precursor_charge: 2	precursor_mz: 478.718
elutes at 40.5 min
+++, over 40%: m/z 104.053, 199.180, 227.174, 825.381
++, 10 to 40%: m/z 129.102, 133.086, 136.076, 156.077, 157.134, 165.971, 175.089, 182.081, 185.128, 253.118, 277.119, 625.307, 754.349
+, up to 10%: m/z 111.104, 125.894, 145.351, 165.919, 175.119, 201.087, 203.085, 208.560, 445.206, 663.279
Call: MAETYWR
Chance of being right: 98%
Formula: C43H61N11O12S
Matched intensity: 31%
Cleavages seen: 4 of 6
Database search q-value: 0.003
Measured neutral mass: 955.421 Da
Cleavage: one end was not made by the enzyme
Residues whose order the peaks leave open: T4-W6
What each peak is:
- y6, 825.38
- imm(M), 104.05
- a2, 175.09
- y5, 754.35
- y4, 625.31
- imm(Y), 136.08
- y1, 175.12
- b2, 203.09

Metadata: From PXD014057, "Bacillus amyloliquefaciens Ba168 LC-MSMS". Sample organism: Bacillus amyloliquefaciens. Sample details: strain: Ba168 (CGMCC 6462); material: culture supernatant proteins; medium: inorganic nitrogen medium (glucose, ammonium sulfate); time: 72 h; extract: ammonium sulfate precipitate, tryptic digest. Enzyme used for proteolysis: trypsin. MS/MS acquired on Q Exactive.